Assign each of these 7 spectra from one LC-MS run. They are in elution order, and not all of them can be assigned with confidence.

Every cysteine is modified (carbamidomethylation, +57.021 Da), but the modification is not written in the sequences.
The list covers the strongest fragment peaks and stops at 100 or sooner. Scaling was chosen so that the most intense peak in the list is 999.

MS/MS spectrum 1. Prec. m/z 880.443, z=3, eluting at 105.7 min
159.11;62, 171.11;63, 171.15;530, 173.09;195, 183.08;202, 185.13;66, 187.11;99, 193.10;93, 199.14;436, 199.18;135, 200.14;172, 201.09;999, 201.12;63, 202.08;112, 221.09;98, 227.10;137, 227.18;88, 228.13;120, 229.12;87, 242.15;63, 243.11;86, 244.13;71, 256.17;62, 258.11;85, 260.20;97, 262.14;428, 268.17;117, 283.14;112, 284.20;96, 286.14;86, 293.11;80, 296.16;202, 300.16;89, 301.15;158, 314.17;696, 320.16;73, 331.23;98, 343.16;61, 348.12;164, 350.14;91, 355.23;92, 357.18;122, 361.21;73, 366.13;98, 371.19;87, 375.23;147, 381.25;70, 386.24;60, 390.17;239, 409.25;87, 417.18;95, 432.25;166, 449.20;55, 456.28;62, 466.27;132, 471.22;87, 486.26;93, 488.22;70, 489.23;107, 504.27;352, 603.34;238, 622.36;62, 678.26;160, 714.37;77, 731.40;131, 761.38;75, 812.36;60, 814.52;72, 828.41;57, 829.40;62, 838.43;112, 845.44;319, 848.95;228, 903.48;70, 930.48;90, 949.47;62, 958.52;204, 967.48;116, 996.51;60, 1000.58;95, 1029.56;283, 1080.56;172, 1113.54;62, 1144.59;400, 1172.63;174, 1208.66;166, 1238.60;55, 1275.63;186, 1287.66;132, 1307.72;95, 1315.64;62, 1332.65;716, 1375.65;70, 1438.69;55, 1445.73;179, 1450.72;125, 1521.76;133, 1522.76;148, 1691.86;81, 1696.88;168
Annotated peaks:
| m/z | ion |
|---|---|
| 848.95 | y14++ |
| 1080.56 | y9 |
| 1696.88 | y14 |
| 1208.66 | y10 |
| 301.15 | b3 |
| 967.48 | y8 |
| 838.43 | y7 |
| 283.14 | b3-H2O |
| 187.11 | b2 |
| 331.23 | y3 |
| 260.20 | y2 |
| 1307.72 | y11 |
| 930.48 | y15++ |
| 622.36 | y5 |
| 159.11 | a2 |
| 949.47 | y8-H2O |
Peptide: VSNIDSYYPEYVKLESEYQAIK isolated at M+1
Estimated confidence: high
Could also be: -
Bonds covered: 12 of 21; From protein: Polysaccharide chain length determinant N-terminal domain-containing protein (HMPREF0397_1961, D5RFH6); Species: Fusobacterium nucleatum; Measured neutral mass: 2638.307 Da (M+1 peak); Order not fixed by the main ion series: V1-S2, I4-Y7, P9-Y11, S16-E17, Y18-Q19, I21-K22

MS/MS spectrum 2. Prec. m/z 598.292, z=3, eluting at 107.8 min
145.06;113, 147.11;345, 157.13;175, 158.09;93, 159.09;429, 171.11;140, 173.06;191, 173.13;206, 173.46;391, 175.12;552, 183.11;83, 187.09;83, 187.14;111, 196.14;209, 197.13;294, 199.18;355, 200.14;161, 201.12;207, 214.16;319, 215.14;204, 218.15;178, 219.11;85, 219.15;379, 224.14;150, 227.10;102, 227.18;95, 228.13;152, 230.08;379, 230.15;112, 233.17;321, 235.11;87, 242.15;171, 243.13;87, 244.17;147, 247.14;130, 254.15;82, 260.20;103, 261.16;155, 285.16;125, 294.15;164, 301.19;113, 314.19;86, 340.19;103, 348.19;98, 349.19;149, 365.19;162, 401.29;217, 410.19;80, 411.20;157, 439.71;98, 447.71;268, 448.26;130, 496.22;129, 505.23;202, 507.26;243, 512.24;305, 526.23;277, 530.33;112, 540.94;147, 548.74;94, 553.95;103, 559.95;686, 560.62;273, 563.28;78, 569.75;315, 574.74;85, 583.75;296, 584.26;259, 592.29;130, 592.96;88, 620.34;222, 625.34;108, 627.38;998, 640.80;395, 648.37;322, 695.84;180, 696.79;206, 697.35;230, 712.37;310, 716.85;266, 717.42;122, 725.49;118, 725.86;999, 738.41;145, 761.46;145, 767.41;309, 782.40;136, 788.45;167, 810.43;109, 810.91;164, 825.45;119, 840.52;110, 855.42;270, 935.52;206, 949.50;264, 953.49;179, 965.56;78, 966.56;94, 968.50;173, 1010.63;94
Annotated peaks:
| m/z | ion |
|---|---|
| 725.86 | y14++ |
| 627.38 | y5 |
| 559.95 | y17+++ |
| 175.12 | y1 |
| 640.80 | y12++ |
| 230.08 | b3 |
| 716.85 | y14-H2O++ |
| 584.26 | y11++ |
| 697.35 | y13++ |
| 401.29 | y3 |
| 173.06 | b2 |
| 242.15 | int(IAG) |
| 810.91 | y16++ |
| 228.13 | int(GGL) |
| 540.94 | y16+++ |
| 782.40 | y15++ |
| 592.29 | precursor-H2O+++ |
| 285.16 | int(GGLG) |
| 145.06 | a2 |
| 530.33 | y4 |
| 340.19 | int(PEL) |
| 548.74 | y10++ |
| 158.09 | y1-NH3 |
| 314.19 | y5++ |
Peptide: DGGLGIIAGGGMEPELLR and a calcium ion in place of two protons (+37.947 Da), position not fixed by the fragments
Estimated confidence: high
Could also be: -
From protein: Putative enoyl-[acyl-carrier-protein] reductase II (fabI, D5RC53); Species: Fusobacterium nucleatum; Measured neutral mass: 1791.854 Da

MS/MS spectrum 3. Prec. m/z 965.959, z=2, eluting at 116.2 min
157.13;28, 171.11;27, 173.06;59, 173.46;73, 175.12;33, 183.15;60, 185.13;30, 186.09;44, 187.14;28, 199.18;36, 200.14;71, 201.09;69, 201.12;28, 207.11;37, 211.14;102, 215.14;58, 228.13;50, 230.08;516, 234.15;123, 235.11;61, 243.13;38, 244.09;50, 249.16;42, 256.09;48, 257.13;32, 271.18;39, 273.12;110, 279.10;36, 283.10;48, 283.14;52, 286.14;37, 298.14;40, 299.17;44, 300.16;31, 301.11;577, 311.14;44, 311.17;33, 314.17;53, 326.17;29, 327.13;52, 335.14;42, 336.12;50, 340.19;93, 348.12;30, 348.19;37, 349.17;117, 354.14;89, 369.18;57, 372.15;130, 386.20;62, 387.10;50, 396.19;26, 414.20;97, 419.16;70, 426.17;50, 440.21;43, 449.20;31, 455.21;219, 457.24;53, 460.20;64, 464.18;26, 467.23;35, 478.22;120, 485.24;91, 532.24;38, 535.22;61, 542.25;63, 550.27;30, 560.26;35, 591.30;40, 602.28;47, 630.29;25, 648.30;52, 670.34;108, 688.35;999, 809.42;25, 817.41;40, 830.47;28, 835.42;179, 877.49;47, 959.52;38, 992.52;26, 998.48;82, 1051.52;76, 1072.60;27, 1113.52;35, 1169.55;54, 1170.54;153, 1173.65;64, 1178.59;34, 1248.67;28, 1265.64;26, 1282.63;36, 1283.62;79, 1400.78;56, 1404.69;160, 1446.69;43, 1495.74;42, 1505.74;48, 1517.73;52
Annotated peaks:
| m/z | ion |
|---|---|
| 688.35 | y6 |
| 301.11 | b4 |
| 230.08 | b3 |
| 455.21 | int(PLED) |
| 835.42 | y7 |
| 1170.54 | y10 |
| 234.15 | y2 |
| 478.22 | y4 |
| 349.17 | y3 |
| 273.12 | a4 |
| 670.34 | y6-H2O |
| 211.14 | int(PL) |
| 414.20 | b5 |
| 340.19 | int(PLE) |
| 485.24 | b6 |
| 998.48 | y8 |
| 1283.62 | y11 |
| 460.20 | y4-H2O |
| 542.25 | int(PLEDS) |
| 386.20 | a5 |
| 235.11 | int(AY) |
| 183.15 | int(PL-CO) |
| 173.06 | b2 |
| 215.14 | int(LE-CO) |
| 457.24 | a6 |
| 648.30 | b7 |
| 1517.73 | y13 |
| 283.14 | int(YF-CO) |
| 336.12 | int(GN(+0.98)Y) |
| 426.17 | int(N(+0.98)YF) |
| 283.10 | b4-H2O |
| 299.17 | int(GGAI) |
| 311.14 | int(YF) |
| 186.09 | int(GGA) |
| 1446.69 | y12 |
| 591.30 | y5 |
| 817.41 | y7-H2O |
| 243.13 | int(LE) |
| 348.19 | int(IAY) |
| 286.14 | int(LGN(+0.98)) |
| 207.11 | int(AY-CO) |
| 279.10 | int(N(+0.98)Y) |
| 1113.52 | y9 |
| 467.23 | b6-H2O |
| 449.20 | int(YLGN(+0.98)) |
| 185.13 | int(AI) |
| 157.13 | int(AI-CO) |
| 171.11 | int(LG) |
| 396.19 | b5-H2O |
| 630.29 | b7-H2O |
Peptide: DGGAIAYLGN(+0.98)YFPLEDSK
Estimated confidence: very high
Could also be: -
Bonds covered: 15 of 17; From protein: Small ribosomal subunit protein bS16 (rpsP, Q8RDV8); Species: Fusobacterium nucleatum; Measured neutral mass: 1929.903 Da; Order not fixed by the main ion series: D1-G2, S17-K18

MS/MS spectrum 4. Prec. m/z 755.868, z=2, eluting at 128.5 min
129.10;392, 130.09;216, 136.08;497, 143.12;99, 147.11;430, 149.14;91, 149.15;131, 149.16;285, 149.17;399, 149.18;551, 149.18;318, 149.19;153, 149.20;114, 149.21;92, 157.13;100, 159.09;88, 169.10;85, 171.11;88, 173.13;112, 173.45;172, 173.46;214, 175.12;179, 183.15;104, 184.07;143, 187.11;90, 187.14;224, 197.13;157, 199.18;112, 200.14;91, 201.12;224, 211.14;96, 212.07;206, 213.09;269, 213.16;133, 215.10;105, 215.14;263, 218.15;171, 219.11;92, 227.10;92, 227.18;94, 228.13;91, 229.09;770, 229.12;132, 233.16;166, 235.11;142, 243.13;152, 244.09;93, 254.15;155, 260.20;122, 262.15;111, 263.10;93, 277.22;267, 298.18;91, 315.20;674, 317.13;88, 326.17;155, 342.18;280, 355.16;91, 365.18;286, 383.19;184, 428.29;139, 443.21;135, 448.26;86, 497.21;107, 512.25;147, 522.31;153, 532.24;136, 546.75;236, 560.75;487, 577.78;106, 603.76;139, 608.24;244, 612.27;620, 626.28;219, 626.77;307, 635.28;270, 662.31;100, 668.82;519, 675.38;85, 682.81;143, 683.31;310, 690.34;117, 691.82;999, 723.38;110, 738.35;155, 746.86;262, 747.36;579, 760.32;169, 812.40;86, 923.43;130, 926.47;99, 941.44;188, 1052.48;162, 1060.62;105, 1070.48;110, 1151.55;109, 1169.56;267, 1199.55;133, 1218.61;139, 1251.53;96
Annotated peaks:
| m/z | ion |
|---|---|
| 229.09 | b2 |
| 747.36 | precursor-NH3++ |
| 147.11 | y1 |
| 129.10 | y1-H2O |
| 342.18 | b3 |
| 1169.56 | y10 |
| 746.86 | precursor-H2O++ |
| 130.09 | y1-NH3 |
| 212.07 | b2-NH3 |
| 941.44 | y8 |
| 1052.48 | y9-H2O |
| 923.43 | y8-H2O |
| 260.20 | y2 |
| 690.34 | y12-NH3++ |
| 1070.48 | y9 |
| 1151.55 | y10-H2O |
| 1251.53 | b11 |
| 317.13 | int(QGM) |
| 448.26 | y4 |
| 675.38 | y6 |
Peptide: NNIVEEVVQGMIK + a calcium ion in place of two protons (+37.947 Da) (site open)
Estimated confidence: high
Could also be: -
From protein: phosphoenolpyruvate--glycerone phosphotransferase (dhaK, D5RCT7); Species: Fusobacterium nucleatum; Measured neutral mass: 1509.721 Da

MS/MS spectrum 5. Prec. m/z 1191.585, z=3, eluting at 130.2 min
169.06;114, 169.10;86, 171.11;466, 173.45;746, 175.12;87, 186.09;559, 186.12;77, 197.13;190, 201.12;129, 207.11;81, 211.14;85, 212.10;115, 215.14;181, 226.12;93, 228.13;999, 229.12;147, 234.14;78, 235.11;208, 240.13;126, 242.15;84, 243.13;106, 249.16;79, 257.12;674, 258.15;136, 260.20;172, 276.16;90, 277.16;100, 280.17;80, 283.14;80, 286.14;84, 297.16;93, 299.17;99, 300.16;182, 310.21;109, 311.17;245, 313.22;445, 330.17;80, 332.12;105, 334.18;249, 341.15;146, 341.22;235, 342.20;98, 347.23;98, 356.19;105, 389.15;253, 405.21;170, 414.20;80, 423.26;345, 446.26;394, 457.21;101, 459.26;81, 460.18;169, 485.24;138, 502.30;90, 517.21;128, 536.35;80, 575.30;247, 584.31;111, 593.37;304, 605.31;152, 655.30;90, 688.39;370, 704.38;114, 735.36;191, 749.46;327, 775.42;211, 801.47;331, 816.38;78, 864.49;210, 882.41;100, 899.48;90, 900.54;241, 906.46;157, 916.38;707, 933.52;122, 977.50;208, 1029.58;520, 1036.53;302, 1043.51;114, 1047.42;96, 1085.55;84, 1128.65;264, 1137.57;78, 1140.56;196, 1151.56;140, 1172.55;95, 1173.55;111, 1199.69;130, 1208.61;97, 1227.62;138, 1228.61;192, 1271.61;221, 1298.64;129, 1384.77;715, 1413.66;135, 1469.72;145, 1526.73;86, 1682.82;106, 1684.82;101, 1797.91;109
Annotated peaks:
| m/z | ion |
|---|---|
| 1271.61 | y11 |
| 775.42 | y7 |
| 977.50 | y9 |
| 1140.56 | y10 |
| 906.46 | y8 |
| 605.31 | y5 |
| 704.38 | y6 |
| 299.17 | b6-NH3++ |
| 347.23 | y3 |
| 234.14 | y2 |
Peptide: MAKIGIM(+15.99)GIPIPKEYGGAGGDN(+0.98)LMYAMAVEELSK isolated at M+1
Estimated confidence: moderate
Could also be: MAKIGIM(+15.99)GIPIPKEYGGAGGDNLMYAMAVEELSK isolated at M+2 [very low]
The 1 Da shift has two readings: isotope or deamidation.
Measured neutral mass: 3571.733 Da (M+1 peak)

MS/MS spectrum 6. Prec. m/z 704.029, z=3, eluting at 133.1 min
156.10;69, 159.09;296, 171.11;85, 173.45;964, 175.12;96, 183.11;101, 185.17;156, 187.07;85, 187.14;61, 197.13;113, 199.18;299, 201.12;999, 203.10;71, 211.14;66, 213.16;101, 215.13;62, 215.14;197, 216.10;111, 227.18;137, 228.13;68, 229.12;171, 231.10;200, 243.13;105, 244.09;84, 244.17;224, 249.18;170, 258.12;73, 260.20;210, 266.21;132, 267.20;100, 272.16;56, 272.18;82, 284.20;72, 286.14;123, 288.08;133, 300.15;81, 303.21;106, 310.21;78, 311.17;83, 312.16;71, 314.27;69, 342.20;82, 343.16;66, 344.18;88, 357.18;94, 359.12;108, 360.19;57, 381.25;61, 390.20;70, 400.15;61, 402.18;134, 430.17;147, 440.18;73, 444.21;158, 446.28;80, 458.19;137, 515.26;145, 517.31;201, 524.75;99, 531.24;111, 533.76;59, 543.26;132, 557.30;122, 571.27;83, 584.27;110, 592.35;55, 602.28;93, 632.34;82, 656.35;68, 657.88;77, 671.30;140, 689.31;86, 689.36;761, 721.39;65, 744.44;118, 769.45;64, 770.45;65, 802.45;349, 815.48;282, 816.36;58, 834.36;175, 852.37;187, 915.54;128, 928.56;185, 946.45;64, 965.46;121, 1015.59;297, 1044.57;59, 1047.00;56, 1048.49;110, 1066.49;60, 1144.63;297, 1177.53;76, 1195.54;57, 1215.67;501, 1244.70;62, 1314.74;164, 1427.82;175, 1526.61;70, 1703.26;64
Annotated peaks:
| m/z | ion |
|---|---|
| 689.36 | y6 |
| 802.45 | y7 |
| 159.09 | immonium W |
| 260.20 | y2 |
| 517.31 | y4 |
| 852.37 | b8 |
| 834.36 | b8-H2O |
| 444.21 | int(N(+0.98)SQL) |
| 430.17 | int(GDAW) |
| 671.30 | b7-H2O |
| 915.54 | y8 |
| 286.14 | int(IGD) |
| 965.46 | b9 |
| 531.24 | b5 |
| 584.27 | b6-H2O |
| 1048.49 | b10-H2O |
| 357.18 | int(IGDA) |
| 602.28 | b6 |
| 344.18 | int(ITE) |
| 689.31 | b7 |
| 244.09 | int(GDA) |
| 632.34 | y5 |
| 446.28 | y3 |
| 1177.53 | b11-H2O |
| 284.20 | int(LIG) |
| 215.13 | y3-NH3++ |
| 400.15 | b4-H2O |
| 1044.57 | y9 |
| 1195.54 | b11 |
| 272.16 | int(LAS) |
Peptide: SN(+0.98)SQLASYITELIGDAWIK
Estimated confidence: high
Could also be: -
Bonds covered: 13 of 18; From protein: Alpha-1,4 glucan phosphorylase (glgP, D5RDL7); Species: Fusobacterium nucleatum; Measured neutral mass: 2109.065 Da; Order not fixed by the main ion series: S1-L5, I18-K19

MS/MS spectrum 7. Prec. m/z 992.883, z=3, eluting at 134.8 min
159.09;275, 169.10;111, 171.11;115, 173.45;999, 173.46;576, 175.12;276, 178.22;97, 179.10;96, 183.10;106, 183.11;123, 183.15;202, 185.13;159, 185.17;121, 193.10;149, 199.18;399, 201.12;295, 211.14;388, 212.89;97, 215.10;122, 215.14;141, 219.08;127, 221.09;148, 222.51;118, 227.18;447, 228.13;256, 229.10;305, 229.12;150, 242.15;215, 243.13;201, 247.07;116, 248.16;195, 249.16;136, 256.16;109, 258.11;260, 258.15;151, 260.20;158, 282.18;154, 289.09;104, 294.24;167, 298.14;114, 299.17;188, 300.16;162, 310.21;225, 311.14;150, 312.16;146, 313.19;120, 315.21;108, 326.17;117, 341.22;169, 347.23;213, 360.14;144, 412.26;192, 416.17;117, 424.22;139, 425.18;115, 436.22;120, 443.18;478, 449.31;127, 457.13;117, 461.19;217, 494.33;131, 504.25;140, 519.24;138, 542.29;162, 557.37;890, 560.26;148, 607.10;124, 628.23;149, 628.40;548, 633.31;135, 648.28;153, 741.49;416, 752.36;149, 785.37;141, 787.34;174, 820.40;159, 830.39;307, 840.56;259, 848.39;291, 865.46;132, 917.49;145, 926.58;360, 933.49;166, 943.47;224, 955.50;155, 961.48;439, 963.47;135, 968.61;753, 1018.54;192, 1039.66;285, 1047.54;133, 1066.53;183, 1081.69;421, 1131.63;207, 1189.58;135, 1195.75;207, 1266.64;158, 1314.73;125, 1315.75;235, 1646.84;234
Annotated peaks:
| m/z | ion |
|---|---|
| 557.37 | y5 |
| 968.61 | y10 |
| 628.40 | y6 |
| 961.48 | b8 |
| 1081.69 | y11 |
| 741.49 | y7 |
| 830.39 | b7-H2O |
| 848.39 | b7 |
| 159.09 | immonium W |
| 840.56 | y8 |
| 228.13 | int(GAV) |
| 310.21 | int(PLV) |
| 943.47 | b8-H2O |
| 242.15 | int(IGA) |
| 347.23 | y3 |
| 248.16 | y2 |
| 341.22 | int(GIIG) |
| 933.49 | a8 |
| 820.40 | a7 |
| 282.18 | int(IAP) |
| 648.28 | b5 |
| 519.24 | b4 |
| 1189.58 | b10 |
Peptide: FGWQESLIPMM(+15.99)TVSTGIIGAVIAPLVTK isolated at M+1
Estimated confidence: moderate
Could also be: FGWQESLIPM(+15.99)MTVSTGIIGAVIAPLVTK isolated at M+1 [very low]
Same sequence; the site is what is uncertain.
From protein: LrgB-like protein (lrgB, D5REK9); Species: Fusobacterium nucleatum; Measured neutral mass: 2975.627 Da (M+1 peak)

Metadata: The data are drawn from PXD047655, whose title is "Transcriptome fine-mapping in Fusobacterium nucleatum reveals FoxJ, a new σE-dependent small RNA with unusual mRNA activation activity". The sample derives from Fusobacterium nucleatum subsp. nucleatum ATCC 23726. The sample: strain: ATCC 23726; material: cells; genome: NZ_CP028109.1. Cleaved with trypsin. Instrument and fragmentation method: Orbitrap Fusion, HCD.